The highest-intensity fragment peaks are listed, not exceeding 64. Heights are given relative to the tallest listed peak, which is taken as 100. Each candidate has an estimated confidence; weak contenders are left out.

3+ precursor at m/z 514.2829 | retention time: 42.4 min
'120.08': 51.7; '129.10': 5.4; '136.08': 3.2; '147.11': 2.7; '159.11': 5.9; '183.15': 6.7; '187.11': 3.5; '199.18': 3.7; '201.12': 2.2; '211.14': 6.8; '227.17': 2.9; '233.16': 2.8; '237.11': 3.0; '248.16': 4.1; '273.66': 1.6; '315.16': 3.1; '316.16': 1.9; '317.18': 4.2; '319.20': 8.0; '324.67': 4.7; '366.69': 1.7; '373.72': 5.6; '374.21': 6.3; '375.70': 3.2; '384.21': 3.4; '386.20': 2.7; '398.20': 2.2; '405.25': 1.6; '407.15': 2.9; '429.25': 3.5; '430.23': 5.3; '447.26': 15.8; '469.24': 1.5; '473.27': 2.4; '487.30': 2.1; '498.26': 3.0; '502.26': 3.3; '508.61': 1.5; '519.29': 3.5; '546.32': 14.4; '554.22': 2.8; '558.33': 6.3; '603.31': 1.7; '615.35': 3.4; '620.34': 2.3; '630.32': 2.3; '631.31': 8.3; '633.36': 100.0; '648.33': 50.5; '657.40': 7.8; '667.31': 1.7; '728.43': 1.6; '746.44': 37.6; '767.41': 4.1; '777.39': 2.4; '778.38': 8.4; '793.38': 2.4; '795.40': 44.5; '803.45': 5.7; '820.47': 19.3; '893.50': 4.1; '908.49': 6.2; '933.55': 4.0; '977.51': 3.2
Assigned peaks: y1 = 147.11, y2 = 248.16, y3 = 319.20, y4 = 447.26, y5 = 546.32, y5^2+ = 273.66, y6 = 633.36, y6^2+ = 317.18, y7 = 746.44, y7^2+ = 373.72, y8 = 893.50, b3 = 405.25, b4 = 519.29, b5 = 648.33, b5^2+ = 324.67, b6 = 795.40, b6^2+ = 398.20, b7 = 908.49, b8^2+ = 498.26, y1-18 = 129.10, y4-18 = 429.25, y4-17 = 430.23, y6-18 = 615.35, y7-18 = 728.43, b4-17 = 502.26, b5-18 = 630.32, b5-17 = 631.31, b5-17^2+ = 316.16, b6-18 = 777.39, b6-17 = 778.38, b8-18 = 977.51, b10-17^2+ = 603.31, a5 = 620.34, a6 = 767.41, internal SV-28 = 159.11, internal SV = 187.11, internal IS = 201.12, internal SVQ = 315.16, internal SVQA = 386.20, internal YNE = 407.15, internal YNEF = 554.22, immonium F = 120.08, immonium Y = 136.08
Ranked matches: {"KIYNEFISVQATK": 0.99}
Modifications: none
Monoisotopic mass: 1539.8297 Da
Precursor mass error: -1.8 ppm
Share of listed intensity explained: 83%
Cleavages seen: 10 of 12
Organism: Homo sapiens
Order not shown by the fragments: K1-Y3

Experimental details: The sample was sourced from Homo sapiens. The protease here was trypsin. The fragmentation method was HCD.